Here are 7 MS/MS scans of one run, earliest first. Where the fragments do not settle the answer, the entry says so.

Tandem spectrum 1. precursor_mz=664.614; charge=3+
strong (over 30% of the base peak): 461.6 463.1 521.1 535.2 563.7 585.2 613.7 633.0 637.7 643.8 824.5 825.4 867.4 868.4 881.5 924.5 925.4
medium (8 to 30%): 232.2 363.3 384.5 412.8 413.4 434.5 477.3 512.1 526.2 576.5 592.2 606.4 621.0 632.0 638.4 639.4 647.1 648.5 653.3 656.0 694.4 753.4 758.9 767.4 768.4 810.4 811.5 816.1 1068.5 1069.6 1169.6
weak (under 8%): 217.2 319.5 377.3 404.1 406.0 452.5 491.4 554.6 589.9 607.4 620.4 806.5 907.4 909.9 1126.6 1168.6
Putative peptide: [TMT6plex]-MGGM[Dioxidation]EGPFGGGM[Oxidation]ENMGR
Probability: 0.50
Other possibilities: [TMT6plex]-M[Dioxidation]GGMEGPFGGGM[Oxidation]ENMGR, probability 0.35; none of these, probability 0.15
Annotated peaks, assuming the first:
  232.2 y2
  363.3 y3
  377.3 y6^2+
  406.0 y7^2+
  412.8 b6^2+
  434.5 y8^2+
  463.1 y9^2+
  477.3 y4
  535.2 b8^2+
  563.7 b9^2+
  585.2 y11^2+
  592.2 b10^2+
  606.4 y5
  607.4 y5 iso1
  613.7 y12^2+
  638.4 b4
  639.4 b4 iso1
  753.4 y6
  767.4 b5
  768.4 b5 iso1
  810.4 y7
  811.5 y7 iso1
  824.5 b6
  825.4 b6 iso1
  867.4 y8
  907.4 y9-NH3
  924.5 y9
  1068.5 b8
  1168.6 y11

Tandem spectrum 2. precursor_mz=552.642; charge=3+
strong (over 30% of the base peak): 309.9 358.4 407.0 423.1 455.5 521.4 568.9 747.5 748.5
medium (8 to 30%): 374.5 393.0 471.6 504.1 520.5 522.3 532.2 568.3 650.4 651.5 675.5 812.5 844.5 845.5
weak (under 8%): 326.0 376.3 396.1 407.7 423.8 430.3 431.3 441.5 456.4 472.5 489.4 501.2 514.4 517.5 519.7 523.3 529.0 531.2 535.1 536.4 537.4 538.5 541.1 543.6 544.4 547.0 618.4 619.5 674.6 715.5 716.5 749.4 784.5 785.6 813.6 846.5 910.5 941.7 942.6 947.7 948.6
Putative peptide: K[TMT6plex]IEFPPPNEEAR
Probability: 0.40
Other possibilities: none of these, probability 0.60
Annotated peaks:
  309.9 y5^2+
  358.4 y6^2+
  374.5 b4^2+
  407.0 y7^2+
  423.1 b5^2+
  455.5 y8^2+
  471.6 b6^2+ or b2
  504.1 y4
  529.0 y9^2+
  568.3 b8-H2O^2+ or b8-NH3^2+
  618.4 y5
  619.5 y5 iso1
  715.5 y6
  747.5 b4
  812.5 y7
  844.5 b5
  941.7 b6

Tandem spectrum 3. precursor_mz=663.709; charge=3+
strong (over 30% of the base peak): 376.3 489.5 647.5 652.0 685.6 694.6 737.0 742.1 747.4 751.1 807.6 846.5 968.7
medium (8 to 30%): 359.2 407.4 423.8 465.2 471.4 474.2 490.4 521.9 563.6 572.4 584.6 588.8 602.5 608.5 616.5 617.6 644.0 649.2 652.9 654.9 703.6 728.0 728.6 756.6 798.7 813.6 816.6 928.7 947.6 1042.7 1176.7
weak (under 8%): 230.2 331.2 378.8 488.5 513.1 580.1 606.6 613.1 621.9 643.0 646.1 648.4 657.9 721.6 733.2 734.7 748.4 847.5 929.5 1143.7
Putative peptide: [TMT6plex]-DASLMVTNDGAT[Dehydrated]ILK[TMT6plex]
Probability: 0.75
Other possibilities: none of these, probability 0.25
Annotated peaks:
  376.3 y1
  378.8 y5^2+
  407.4 y6^2+
  423.8 b6^2+
  471.4 y2-H2O
  474.2 b7^2+
  489.5 y2
  490.4 y2 iso1
  513.1 y8-H2O^2+
  521.9 y8^2+
  563.6 y9-H2O^2+
  572.4 y9^2+
  580.1 b9-H2O^2+
  584.6 y3-H2O
  588.8 b9^2+
  602.5 y3
  608.5 b10-H2O^2+
  613.1 y10-H2O^2+
  616.5 b4
  621.9 y10^2+
  644.0 b11-H2O^2+
  657.9 p-H2O^3+
  685.6 y4
  694.6 b12^2+
  742.1 b13-H2O^2+
  747.4 b5
  748.4 b5 iso1
  751.1 b13^2+
  756.6 y5
  798.7 b14-H2O^2+
  807.6 b14^2+
  813.6 y6
  846.5 b6
  847.5 b6 iso1
  928.7 y7
  929.5 y7 iso1
  947.6 b7
  1042.7 y8
  1143.7 y9
  1176.7 b9

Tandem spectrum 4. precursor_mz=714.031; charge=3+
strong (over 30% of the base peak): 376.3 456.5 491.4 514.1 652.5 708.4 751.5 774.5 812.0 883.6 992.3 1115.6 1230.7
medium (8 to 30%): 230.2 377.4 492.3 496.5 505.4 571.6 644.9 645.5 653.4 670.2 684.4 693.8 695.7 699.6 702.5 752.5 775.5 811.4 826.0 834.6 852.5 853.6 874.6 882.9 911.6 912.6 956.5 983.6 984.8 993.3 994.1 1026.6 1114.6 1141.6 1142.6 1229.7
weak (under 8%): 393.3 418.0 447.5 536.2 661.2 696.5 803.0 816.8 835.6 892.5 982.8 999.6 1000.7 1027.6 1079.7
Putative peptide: [TMT6plex]-GFAFVTFDDHD[Dehydrated]SVDK[TMT6plex]
Probability: 0.60
Other possibilities: [TMT6plex]-GFAFVTFDDHDS[Dehydrated]VDK[TMT6plex], probability 0.30
Annotated peaks, assuming the first:
  376.3 y1
  377.4 y1 iso1
  456.5 y6^2+
  491.4 y2
  492.3 y2 iso1
  505.4 b3
  514.1 y7^2+
  571.6 y8^2+
  644.9 y9^2+
  652.5 b4
  653.4 b4 iso1
  695.7 y10^2+
  708.4 p-H2O^3+
  751.5 b5
  752.5 b5 iso1
  774.5 y5
  775.5 y5 iso1
  834.6 b6-H2O
  835.6 b6-H2O iso1
  852.5 b6
  882.9 b14^2+
  911.6 y6
  999.6 b7
  1026.6 y7
  1027.6 y7 iso1
  1114.6 b8
  1141.6 y8
  1229.7 b9

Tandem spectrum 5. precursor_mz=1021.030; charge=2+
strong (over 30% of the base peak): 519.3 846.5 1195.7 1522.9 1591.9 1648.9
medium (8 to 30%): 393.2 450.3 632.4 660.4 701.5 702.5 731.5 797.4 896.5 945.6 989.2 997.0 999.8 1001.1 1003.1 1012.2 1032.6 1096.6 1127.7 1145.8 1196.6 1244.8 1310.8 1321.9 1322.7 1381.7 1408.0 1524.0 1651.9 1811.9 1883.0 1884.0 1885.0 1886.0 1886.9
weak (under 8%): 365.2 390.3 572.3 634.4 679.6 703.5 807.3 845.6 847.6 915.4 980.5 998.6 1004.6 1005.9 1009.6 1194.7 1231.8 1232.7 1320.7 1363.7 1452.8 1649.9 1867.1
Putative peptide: [TMT6plex]-YGPIADVSIVYDQ[Deamidated]QSR
Probability: 0.95
Intensity explained: 74%; Backbone bonds with an ion: 13 of 15; Order not shown by the fragments: P3-I4, Q14-S15
Annotated peaks:
  365.2 a1
  390.3 y3
  393.2 b1
  450.3 b2
  519.3 y4
  632.4 a4
  634.4 y5
  660.4 b4
  731.5 b5
  797.4 y6
  846.5 b6
  847.6 b6 iso1
  896.5 y7
  945.6 b7
  1004.6 a8
  1009.6 y8
  1012.2 p-H2O^2+
  1032.6 b8
  1096.6 y9
  1127.7 b9-H2O
  1145.8 b9
  1195.7 y10
  1196.6 y10 iso1
  1244.8 b10
  1310.8 y11
  1363.7 y12-H2O
  1381.7 y12
  1408.0 b11
  1522.9 b12
  1524.0 b12 iso1
  1591.9 y14
  1648.9 y15
  1649.9 y15 iso1
  1651.9 b13
  1867.1 b15

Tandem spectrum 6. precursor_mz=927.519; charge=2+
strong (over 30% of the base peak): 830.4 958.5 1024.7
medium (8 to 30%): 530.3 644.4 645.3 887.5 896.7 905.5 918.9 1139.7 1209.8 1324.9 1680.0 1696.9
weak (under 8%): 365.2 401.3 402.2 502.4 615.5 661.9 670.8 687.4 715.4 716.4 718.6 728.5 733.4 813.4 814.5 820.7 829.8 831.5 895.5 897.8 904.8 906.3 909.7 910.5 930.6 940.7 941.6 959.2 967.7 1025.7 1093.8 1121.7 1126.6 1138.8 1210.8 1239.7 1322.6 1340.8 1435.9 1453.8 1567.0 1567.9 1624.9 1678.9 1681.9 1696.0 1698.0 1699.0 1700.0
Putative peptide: [TMT6plex]-GNENAN[Deamidated]GAPAITLLIR
Probability: 0.90
Other possibilities: [TMT6plex]-GNEN[Deamidated]ANGAPAITLLIR, probability 0.10
Intensity explained: 69%; Backbone bonds with an ion: 11 of 15; Order not shown by the fragments: G1-E3, P9-A10
Annotated peaks, assuming the first:
  502.4 a3
  530.3 b3
  615.5 y5
  644.4 b4
  687.4 a5
  715.4 b5
  716.4 b5 iso1
  728.5 y6
  813.4 b6-NH3
  814.5 b6-NH3 iso1
  830.4 b6
  831.5 b6 iso1
  887.5 b7
  896.7 y8
  897.8 y8 iso1
  918.9 p-H2O^2+
  930.6 a8
  941.6 b8-NH3
  958.5 b8
  967.7 y9
  1024.7 y10
  1025.7 y10 iso1
  1121.7 y11-H2O
  1126.6 b10
  1139.7 y11
  1239.7 b11
  1322.6 b12-H2O
  1324.9 y13
  1340.8 b12
  1567.0 b14
  1680.0 b15

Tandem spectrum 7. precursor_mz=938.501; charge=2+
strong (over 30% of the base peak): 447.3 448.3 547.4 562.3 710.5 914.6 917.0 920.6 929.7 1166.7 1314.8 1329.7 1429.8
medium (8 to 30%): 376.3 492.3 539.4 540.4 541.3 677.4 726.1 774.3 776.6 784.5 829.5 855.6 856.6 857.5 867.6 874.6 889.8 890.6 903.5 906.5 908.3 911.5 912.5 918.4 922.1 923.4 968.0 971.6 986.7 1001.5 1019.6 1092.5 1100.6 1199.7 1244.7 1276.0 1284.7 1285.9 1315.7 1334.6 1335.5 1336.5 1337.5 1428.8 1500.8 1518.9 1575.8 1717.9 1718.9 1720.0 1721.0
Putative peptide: [TMT6plex]-AFVYFENVDDAK[TMT6plex]
Probability: 0.99
Intensity explained: 50%; Backbone bonds with an ion: 11 of 11; Specificity: one end was not made by the enzyme; Order not shown by the fragments: none
Annotated peaks:
  376.3 y1
  447.3 y2
  547.4 b3
  562.3 y3
  677.4 y4
  710.5 b4
  776.6 y5
  829.5 a5
  857.5 b5
  890.6 y6
  929.7 p-H2O^2+
  986.7 b6
  1019.6 y7
  1100.6 b7
  1166.7 y8
  1199.7 b8
  1314.8 b9
  1315.7 b9 iso1
  1329.7 y9
  1428.8 y10
  1429.8 b10
  1500.8 b11
  1575.8 y11

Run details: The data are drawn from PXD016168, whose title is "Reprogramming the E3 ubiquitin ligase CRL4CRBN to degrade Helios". The sample material stems from Homo sapiens. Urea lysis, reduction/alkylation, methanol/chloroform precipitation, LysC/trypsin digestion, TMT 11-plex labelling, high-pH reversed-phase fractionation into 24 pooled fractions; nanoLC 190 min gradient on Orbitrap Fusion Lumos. Sample conditions: run type: fraction series; strain: Jurkat; material: cells; health: T-cell acute lymphoblastic leukemia cell line; time: 4 hours; tmt channels: vehicle (DMSO) x3, ALV1 1 µM, ALV2 1 µM; fraction: 12. Proteins were proteolysed with trypsin. How were the spectra acquired? On Orbitrap Fusion Lumos, using CID. The fragment scans are low resolution (about ±0.5 m/z).